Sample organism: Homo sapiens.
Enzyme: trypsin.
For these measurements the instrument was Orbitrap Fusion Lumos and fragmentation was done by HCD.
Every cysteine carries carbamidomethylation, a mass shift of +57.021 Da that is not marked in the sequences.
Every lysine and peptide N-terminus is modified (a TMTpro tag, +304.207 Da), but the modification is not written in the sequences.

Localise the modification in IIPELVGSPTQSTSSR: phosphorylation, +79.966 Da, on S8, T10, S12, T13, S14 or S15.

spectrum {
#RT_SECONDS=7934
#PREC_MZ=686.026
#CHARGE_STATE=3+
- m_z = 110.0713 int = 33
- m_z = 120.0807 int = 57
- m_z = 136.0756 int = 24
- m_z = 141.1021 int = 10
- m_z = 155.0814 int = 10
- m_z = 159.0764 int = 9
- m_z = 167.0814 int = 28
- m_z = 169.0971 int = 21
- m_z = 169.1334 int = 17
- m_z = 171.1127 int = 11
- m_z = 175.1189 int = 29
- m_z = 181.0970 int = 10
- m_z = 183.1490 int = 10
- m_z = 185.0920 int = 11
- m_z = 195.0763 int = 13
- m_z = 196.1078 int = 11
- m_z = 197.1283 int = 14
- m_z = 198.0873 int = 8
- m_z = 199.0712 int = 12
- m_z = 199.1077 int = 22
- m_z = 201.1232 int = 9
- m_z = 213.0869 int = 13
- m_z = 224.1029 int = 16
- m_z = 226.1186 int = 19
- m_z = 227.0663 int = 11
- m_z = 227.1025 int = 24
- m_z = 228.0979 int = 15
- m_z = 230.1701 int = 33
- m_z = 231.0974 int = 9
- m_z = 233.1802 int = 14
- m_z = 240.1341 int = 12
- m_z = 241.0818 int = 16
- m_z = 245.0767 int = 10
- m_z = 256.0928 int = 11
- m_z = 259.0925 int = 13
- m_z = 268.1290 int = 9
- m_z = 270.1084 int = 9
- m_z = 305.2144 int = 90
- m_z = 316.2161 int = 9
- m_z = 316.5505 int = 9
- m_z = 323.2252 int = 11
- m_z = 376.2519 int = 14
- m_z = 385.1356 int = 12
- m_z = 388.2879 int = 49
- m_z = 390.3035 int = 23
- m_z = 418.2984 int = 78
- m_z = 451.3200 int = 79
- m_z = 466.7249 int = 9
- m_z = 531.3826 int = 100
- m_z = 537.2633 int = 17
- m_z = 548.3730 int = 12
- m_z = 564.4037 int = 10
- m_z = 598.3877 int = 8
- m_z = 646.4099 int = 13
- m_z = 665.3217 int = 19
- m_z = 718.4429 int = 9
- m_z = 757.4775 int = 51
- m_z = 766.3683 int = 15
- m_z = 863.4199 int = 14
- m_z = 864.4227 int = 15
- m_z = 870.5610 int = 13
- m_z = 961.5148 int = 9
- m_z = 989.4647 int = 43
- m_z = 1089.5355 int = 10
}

On the basis of y7 at 766.3683 and y8 at 863.4199, the site that fits is S8, not T10. S8 accounts for y5 at 537.2633, y6 at 665.3217 and y7 at 766.3683, which S12 cannot do. Looking at y5 at 537.2633, y6 at 665.3217 and y7 at 766.3683, the match is with S8, not with T13. IIPELVGS(ph)PTQSTSSR, with S8 as the site.

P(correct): 99%
Interpreted peaks:
531.3826,b2
305.2144,tag ion
418.2984,b1
757.4775,b4
989.4647,y10-H3PO4
175.1189,y1
390.3035,a1
665.3217,y6
537.2633,y5
766.3683,y7
864.4227,y8 isotope
863.4199,y8
870.5610,b5
466.7249,y9-H3PO4++